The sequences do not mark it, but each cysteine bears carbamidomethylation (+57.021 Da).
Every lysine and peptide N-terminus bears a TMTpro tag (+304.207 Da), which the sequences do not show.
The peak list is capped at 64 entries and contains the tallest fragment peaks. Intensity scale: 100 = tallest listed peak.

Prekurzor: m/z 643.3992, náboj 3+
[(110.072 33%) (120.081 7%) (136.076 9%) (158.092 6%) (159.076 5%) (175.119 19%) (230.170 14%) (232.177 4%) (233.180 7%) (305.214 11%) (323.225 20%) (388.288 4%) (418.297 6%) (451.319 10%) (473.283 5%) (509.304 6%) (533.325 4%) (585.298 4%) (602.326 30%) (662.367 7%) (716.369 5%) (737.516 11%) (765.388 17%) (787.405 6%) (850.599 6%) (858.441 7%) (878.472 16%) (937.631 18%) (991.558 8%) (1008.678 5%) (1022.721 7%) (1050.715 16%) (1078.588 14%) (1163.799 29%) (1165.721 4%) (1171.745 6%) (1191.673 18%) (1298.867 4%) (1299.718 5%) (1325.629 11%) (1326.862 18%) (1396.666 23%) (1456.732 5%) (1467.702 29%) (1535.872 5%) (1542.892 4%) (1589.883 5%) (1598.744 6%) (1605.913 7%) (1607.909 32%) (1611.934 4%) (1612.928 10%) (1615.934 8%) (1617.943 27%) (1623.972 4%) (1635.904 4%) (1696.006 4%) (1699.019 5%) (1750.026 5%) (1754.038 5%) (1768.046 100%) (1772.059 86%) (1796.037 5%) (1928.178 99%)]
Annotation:
imm. Y	136.076
y1-17	158.092
y1	175.119
cleaved tag	305.214
y6-17	585.298
y6	602.326
b1	737.516
y7	765.388
b2	850.599
y8	878.472
b3	937.631
y9	991.558
a4	1022.721
b4	1050.715
y10	1078.588
b5	1163.799
y11	1191.673
a6	1298.867
b6	1326.862
precursor	1928.178
Matches:
#1 KLSILYPATTGR: secure, 99%
PTMs: only the fixed ones
Molecular formula: C76[13C]14H152N18[15N]4O23
Mass error: +0.3 ppm
Bonds covered: 7 of 11
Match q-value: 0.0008
Organism: Python bivittatus
Measured neutral mass: 1927.176 Da

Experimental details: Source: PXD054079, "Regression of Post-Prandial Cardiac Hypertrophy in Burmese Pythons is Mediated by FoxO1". Species sampled: Python bivittatus. The sample: material: heart ventricle tissue; mixed: pooled feeding timepoints (TMT multiplex). The peptides come from proteins digested with trypsin. MS instrument: Q Exactive HF-X. These are deconvoluted peaks, so an ion of higher charge, the precursor included, can appear at its 1+ m/z.